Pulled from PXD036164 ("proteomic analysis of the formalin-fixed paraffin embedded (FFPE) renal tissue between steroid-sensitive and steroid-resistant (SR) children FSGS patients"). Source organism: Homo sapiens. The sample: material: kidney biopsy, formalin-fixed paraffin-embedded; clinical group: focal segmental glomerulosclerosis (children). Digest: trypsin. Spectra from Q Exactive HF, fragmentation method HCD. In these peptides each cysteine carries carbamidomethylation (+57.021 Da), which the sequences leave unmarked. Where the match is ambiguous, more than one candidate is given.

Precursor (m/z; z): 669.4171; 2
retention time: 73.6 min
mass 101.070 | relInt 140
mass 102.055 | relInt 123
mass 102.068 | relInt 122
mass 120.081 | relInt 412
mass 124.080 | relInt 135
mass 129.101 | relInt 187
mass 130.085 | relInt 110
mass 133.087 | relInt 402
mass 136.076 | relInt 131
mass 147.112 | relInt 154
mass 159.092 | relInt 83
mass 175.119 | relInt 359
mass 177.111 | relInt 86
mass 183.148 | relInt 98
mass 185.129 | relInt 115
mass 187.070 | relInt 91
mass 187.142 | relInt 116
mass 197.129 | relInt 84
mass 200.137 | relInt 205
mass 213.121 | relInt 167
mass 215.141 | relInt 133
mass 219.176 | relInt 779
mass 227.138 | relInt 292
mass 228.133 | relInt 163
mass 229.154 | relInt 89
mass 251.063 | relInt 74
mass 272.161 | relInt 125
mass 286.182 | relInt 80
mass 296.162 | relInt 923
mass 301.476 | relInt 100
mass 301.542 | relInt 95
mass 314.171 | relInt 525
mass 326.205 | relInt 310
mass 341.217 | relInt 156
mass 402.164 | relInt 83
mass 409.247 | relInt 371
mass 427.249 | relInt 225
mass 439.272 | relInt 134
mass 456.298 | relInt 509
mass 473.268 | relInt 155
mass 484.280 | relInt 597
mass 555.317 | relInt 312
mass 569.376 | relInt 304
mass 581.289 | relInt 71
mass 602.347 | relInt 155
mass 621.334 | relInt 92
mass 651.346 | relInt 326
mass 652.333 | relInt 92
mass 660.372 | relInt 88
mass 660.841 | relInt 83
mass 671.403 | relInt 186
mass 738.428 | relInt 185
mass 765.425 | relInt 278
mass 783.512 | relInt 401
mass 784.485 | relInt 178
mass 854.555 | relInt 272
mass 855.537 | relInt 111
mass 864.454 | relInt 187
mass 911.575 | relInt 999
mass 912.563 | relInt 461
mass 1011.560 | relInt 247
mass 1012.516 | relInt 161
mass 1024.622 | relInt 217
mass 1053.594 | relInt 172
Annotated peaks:
ion	m/z
y1 +R	175.12
y4 +PLA	456.30
y5 +L	569.38
y7 +LT	783.51
y8 +A	854.56
y9 +G	911.58
b2 +[Formyl]-AL	213.12
b3 +T	314.17
b4 +L	427.25
b5 +G	484.28
b6 +A	555.32
y4-17	439.27
b3-18	296.16
b4-18	409.25
a2	185.13
internal LT-18	197.13
internal LT	215.14
internal TLG	272.16
Rank 1: [Formyl]-ALTLGALTLPLAR
Probability: 0.90
Formula: C61H108N16O17
Theoretical neutral mass: 1336.8078 Da
Share of listed intensity explained: 44%
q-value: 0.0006
Protein match: Extended synaptotagmin-1 (ESYT1, Q9BSJ8)
Organism: Homo sapiens
Measured neutral mass: 1336.820 Da
Order not fixed by the main ion series: A1-L2, L7-T8, P10-A12